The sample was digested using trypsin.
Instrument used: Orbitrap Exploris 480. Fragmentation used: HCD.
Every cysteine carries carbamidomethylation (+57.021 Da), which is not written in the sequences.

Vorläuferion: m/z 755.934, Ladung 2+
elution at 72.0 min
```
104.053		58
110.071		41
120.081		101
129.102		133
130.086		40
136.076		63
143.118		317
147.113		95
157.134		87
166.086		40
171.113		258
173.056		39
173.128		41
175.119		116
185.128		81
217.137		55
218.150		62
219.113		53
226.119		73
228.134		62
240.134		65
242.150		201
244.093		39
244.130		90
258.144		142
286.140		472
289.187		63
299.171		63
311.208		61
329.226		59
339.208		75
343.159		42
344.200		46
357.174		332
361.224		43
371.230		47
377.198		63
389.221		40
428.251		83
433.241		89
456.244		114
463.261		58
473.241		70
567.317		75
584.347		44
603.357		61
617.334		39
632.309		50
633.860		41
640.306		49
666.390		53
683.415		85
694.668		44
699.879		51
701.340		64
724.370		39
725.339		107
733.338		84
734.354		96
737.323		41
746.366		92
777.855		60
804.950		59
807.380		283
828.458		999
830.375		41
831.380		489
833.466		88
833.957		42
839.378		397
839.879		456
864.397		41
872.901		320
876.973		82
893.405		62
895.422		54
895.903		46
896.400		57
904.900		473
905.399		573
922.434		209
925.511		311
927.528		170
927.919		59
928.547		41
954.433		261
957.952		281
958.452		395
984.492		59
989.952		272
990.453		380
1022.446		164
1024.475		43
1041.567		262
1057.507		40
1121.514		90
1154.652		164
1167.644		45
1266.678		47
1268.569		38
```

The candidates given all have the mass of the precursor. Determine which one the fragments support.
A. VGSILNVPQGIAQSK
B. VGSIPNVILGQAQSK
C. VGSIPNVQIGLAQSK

Answer: A
Compare the matched b and y ions: 9 for A, 4 for B and 5 for C.

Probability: 0.99
Annotation:
129.102	a(2)
130.086	y(1)-NH3
147.113	y(1)
226.119	b(3)-H2O
244.130	b(3)
339.208	b(4)-H2O
433.241	y(4)
567.317	b(6)-NH3
584.347	b(6)
666.390	b(7)-NH3
683.415	b(7)
828.458	y(8)
927.528	y(9)
1041.567	y(10)
1154.652	y(11)
Looks chimeric with: DGIAVM[Oxidation]PDADRGAELTGSDMAR [z=3] - b(2) 173.056, y(1) 175.119, b(3) 286.140, y(3) 377.198, b(5) 456.244, y(7) 737.323